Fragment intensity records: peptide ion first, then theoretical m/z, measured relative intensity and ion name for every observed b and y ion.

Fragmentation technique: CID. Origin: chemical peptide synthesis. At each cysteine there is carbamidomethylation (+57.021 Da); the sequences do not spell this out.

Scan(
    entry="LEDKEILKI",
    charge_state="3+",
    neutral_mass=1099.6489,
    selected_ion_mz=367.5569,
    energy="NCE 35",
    data={132.102: (2, "y1"), 187.144: (1, "y3^2"), 243.134: (17, "b2"), 260.197: (6, "y2"), 308.153: (5, "b5^2"), 308.207: (5, "y5^2"), 358.161: (2, "b3"), 364.695: (1, "b6^2"), 372.255: (1, "y6^2"), 373.281: (8, "y3"), 421.237: (6, "b7^2"), 429.768: (63, "y7^2"), 485.284: (49, "b8^2"), 486.256: (14, "b4"), 486.365: (14, "y4"), 494.290: (100, "y8^2"), 615.298: (5, "b5"), 615.408: (5, "y5"), 728.383: (1, "b6"), 743.503: (1, "y6"), 841.467: (1, "b7"), 858.529: (1, "y7")}
)

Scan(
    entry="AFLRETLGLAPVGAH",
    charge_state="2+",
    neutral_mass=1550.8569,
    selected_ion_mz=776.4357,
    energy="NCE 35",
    data={219.113: (1, "b2"), 227.114: (1, "y2"), 284.135: (8, "y3"), 332.197: (1, "b3"), 332.692: (1, "y7^2"), 361.203: (1, "y8^2"), 383.204: (2, "y4"), 416.240: (1, "b7^2"), 468.269: (1, "y10^2"), 480.257: (50, "y5"), 488.298: (2, "b4"), 501.293: (1, "b9^2"), 536.811: (1, "b10^2"), 551.294: (24, "y6"), 585.338: (2, "b11^2"), 610.841: (2, "y12^2"), 617.341: (3, "b5"), 634.872: (1, "b12^2"), 663.382: (4, "b13^2"), 664.378: (3, "y7"), 667.383: (4, "y13^2"), 698.901: (1, "b14^2"), 718.388: (5, "b6"), 721.399: (12, "y8"), 740.917: (2, "y14^2"), 831.472: (12, "b7"), 834.483: (4, "y9"), 888.494: (5, "b8"), 935.531: (3, "y10"), 1001.578: (46, "b9"), 1064.573: (3, "y11"), 1072.615: (100, "b10"), 1169.668: (3, "b11"), 1220.675: (1, "y12"), 1268.736: (22, "b12"), 1325.758: (10, "b13"), 1333.759: (1, "y13"), 1396.795: (50, "b14")}
)

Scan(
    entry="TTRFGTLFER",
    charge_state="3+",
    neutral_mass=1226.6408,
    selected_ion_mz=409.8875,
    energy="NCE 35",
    data={152.584: (1, "y2^2"), 175.119: (6, "y1"), 180.106: (1, "b3^2"), 203.103: (4, "b2"), 226.119: (22, "y3^2"), 282.661: (26, "y4^2"), 304.162: (21, "y2"), 332.674: (11, "b6^2"), 333.184: (11, "y5^2"), 359.204: (2, "b3"), 361.695: (2, "y6^2"), 389.216: (93, "b7^2"), 435.229: (1, "y7^2"), 451.230: (100, "y3"), 462.751: (4, "b8^2"), 506.272: (1, "b4"), 513.280: (26, "y8^2"), 527.272: (2, "b9^2"), 563.804: (12, "y9^2"), 564.314: (27, "y4"), 664.341: (15, "b6"), 665.362: (7, "y5"), 722.383: (1, "y6"), 777.425: (8, "b7"), 869.452: (1, "y7")}
)

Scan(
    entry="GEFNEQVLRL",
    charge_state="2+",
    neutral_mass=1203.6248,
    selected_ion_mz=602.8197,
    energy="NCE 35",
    data={187.071: (1, "b2"), 288.203: (38, "y2"), 334.140: (3, "b3"), 379.232: (1, "y6^2"), 401.287: (26, "y3"), 436.253: (1, "y7^2"), 448.183: (2, "b4"), 500.355: (15, "y4"), 509.788: (30, "y8^2"), 537.272: (100, "b9^2"), 574.309: (6, "y9^2"), 577.225: (7, "b5"), 628.414: (14, "y5"), 705.284: (5, "b6"), 757.457: (8, "y6"), 804.352: (11, "b7"), 871.500: (9, "y7"), 917.436: (23, "b8"), 1018.568: (4, "y8"), 1073.537: (2, "b9")}
)

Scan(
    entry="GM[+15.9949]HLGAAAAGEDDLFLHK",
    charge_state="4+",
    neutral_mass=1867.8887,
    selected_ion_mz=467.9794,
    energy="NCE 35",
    data={147.113: (1, "y1"), 182.113: (1, "y4^3"), 199.132: (1, "y3^2"), 205.064: (1, "b2"), 219.808: (1, "y5^3"), 258.150: (1, "y6^3"), 272.666: (1, "y4^2"), 284.172: (1, "y2"), 292.136: (4, "b6^2"), 327.655: (11, "b7^2"), 329.208: (3, "y5^2"), 339.506: (1, "y8^3"), 342.123: (1, "b3"), 358.514: (1, "y9^3"), 363.174: (25, "b8^2"), 382.193: (18, "y10^3"), 386.721: (2, "y6^2"), 397.256: (2, "y3"), 398.692: (25, "b9^2"), 405.872: (19, "y11^3"), 427.203: (3, "b10^2"), 429.551: (16, "y12^3"), 444.235: (2, "y7^2"), 453.230: (4, "y13^3"), 455.207: (2, "b4"), 491.724: (1, "b11^2"), 508.756: (2, "y8^2"), 509.932: (1, "y15^3"), 512.229: (2, "b5"), 537.267: (100, "y9^2"), 544.324: (2, "y4"), 549.238: (1, "b12^2"), 555.618: (2, "y16^3"), 572.785: (95, "y10^2"), 583.266: (12, "b6"), 604.630: (1, "y17^3"), 606.751: (4, "b13^2"), 608.304: (63, "y11^2"), 643.822: (15, "y12^2"), 654.303: (15, "b7"), 657.408: (1, "y5"), 663.293: (1, "b14^2"), 679.341: (2, "y13^2"), 725.340: (7, "b8"), 736.827: (1, "b15^2"), 772.435: (1, "y6"), 793.369: (1, "b16^2"), 796.377: (1, "b9"), 853.398: (1, "b10"), 887.462: (1, "y7"), 982.441: (1, "b11"), 1016.505: (1, "y8"), 1073.526: (1, "y9"), 1212.495: (1, "b13")}
)

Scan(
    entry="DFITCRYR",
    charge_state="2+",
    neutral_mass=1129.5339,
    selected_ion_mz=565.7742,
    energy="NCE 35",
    data={175.119: (2, "y1"), 263.103: (6, "b2"), 327.661: (1, "y4^2"), 338.182: (2, "y2"), 376.187: (1, "b3"), 378.185: (1, "y5^2"), 397.187: (1, "b6^2"), 434.727: (2, "y6^2"), 477.234: (2, "b4"), 478.718: (1, "b7^2"), 494.283: (1, "y3"), 508.261: (100, "y7^2"), 637.265: (5, "b5"), 654.314: (1, "y4"), 755.362: (2, "y5"), 793.366: (2, "b6"), 868.446: (1, "y6"), 956.429: (3, "b7")}
)